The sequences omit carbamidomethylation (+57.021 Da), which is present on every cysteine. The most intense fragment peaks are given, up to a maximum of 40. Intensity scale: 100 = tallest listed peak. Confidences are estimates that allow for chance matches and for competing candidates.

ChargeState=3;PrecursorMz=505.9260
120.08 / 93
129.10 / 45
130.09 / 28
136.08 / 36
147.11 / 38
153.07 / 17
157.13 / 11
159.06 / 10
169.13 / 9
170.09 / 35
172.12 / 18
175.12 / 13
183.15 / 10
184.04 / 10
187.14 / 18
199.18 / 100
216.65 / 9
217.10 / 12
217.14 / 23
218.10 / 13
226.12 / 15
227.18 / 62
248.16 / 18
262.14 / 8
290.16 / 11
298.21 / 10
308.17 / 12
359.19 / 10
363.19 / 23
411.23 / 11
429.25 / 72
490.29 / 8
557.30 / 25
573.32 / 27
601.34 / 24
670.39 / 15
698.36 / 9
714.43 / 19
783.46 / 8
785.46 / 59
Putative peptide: NMIGLHYNPITDK, probability 90%
Calculated monoisotopic mass: 1514.7551 Da | Error: +0.7 ppm | Share of listed intensity explained: 22% | Species: Proteus mirabilis | Neutral mass: 1514.756 Da
Assigned peaks:
120.08 / 93 (?)
129.10 / 45 (y1-H2O)
130.09 / 28 (y1-NH3)
136.08 / 36 (imm. Y)
147.11 / 38 (y1)
153.07 / 17 (?)
157.13 / 11 (?)
159.06 / 10 (?)
169.13 / 9 (?)
170.09 / 35 (?)
172.12 / 18 (?)
175.12 / 13 (?)
183.15 / 10 (?)
184.04 / 10 (?)
187.14 / 18 (?)
199.18 / 100 (?)
216.65 / 9 (?)
217.10 / 12 (?)
217.14 / 23 (?)
218.10 / 13 (a2)
226.12 / 15 (?)
227.18 / 62 (?)
248.16 / 18 (?)
262.14 / 8 (y2)
290.16 / 11 (?)
298.21 / 10 (?)
308.17 / 12 (?)
359.19 / 10 (?)
363.19 / 23 (y3)
411.23 / 11 (?)
429.25 / 72 (?)
490.29 / 8 (?)
557.30 / 25 (?)
573.32 / 27 (y5)
601.34 / 24 (?)
670.39 / 15 (?)
698.36 / 9 (?)
714.43 / 19 (?)
783.46 / 8 (?)
785.46 / 59 (?)

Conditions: Organisms in this study: Candida albicans and Proteus mirabilis HI4320. Conditions of this sample: strain: HI4320; medium: KBM cell culture medium; treatment: none (unconditioned medium); time: 5 h. enzyme=trypsin. Data were collected on Q Exactive HF.